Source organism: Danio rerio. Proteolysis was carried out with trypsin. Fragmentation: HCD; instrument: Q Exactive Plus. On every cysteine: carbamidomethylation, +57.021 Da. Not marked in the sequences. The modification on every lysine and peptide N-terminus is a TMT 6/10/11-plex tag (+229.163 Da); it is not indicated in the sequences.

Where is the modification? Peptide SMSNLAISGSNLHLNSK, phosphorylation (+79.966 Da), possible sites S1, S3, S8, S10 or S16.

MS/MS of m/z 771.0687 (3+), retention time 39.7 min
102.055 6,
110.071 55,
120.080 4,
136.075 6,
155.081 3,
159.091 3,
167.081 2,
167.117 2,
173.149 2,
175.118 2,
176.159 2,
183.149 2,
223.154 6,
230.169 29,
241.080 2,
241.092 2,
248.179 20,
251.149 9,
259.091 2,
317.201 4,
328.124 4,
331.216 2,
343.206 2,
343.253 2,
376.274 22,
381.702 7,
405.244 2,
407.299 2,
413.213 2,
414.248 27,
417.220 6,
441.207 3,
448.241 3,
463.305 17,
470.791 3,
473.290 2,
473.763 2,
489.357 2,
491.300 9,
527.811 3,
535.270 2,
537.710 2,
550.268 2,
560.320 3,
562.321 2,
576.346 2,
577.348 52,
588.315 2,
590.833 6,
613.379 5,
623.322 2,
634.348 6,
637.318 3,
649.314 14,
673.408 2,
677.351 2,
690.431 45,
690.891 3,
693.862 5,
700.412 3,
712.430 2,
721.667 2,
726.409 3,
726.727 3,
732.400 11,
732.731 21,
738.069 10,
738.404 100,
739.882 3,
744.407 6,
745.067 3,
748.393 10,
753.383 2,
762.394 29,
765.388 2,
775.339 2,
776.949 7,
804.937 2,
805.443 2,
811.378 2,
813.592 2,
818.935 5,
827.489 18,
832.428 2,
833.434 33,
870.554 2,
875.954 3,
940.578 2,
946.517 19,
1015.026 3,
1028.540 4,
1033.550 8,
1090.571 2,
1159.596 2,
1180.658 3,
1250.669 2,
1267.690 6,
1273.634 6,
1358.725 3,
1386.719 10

With the modification at S10, the peptide reads SMSNLAISGS(+79.97)NLHLNSK. The evidence from b8 at 1033.550 and b9 at 1090.571 fits S10 and not S8. It is S10, and not S16, that fits y5++ at 414.248, y3 at 577.348 and y4 at 690.431. Agreement with b4 at 649.314, b6 at 833.434 and b7 at 946.517 is found for S10 but not for S3.

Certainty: 99%
Fragment ions: {"imm. H": 110.071, "y2-H2O++": 223.154, "intact tag": 230.169, "internal-LH": 251.149, "b1": 317.201, "y1": 376.274, "y5-H2O++": 405.244, "y5++": 414.248, "b2": 448.241, "y2": 463.305, "y6++": 470.791, "y7++": 527.811, "b3": 535.270, "y3-NH3": 560.320, "y8-H3PO4++": 562.321, "y3": 577.348, "y9-H3PO4++": 590.833, "y10-H3PO4++": 634.348, "b4": 649.314, "y4-NH3": 673.408, "y4": 690.431, "y11-H3PO4++": 690.891, "y12-H3PO4++": 726.409, "parent-H3PO4+++": 738.404, "y11++": 739.882, "b5": 762.394, "parent-NH3+++": 765.388, "a6": 805.443, "b13++": 811.378, "b14-H3PO4++": 818.935, "y5": 827.489, "b6": 833.434, "b15-H3PO4++": 875.954, "y6": 940.578, "b7": 946.517, "b8": 1033.550, "b9": 1090.571, "b10-H3PO4": 1159.596, "y9-H3PO4": 1180.658, "y10-H3PO4": 1267.690, "b11-H3PO4": 1273.634, "b12-H3PO4": 1386.719}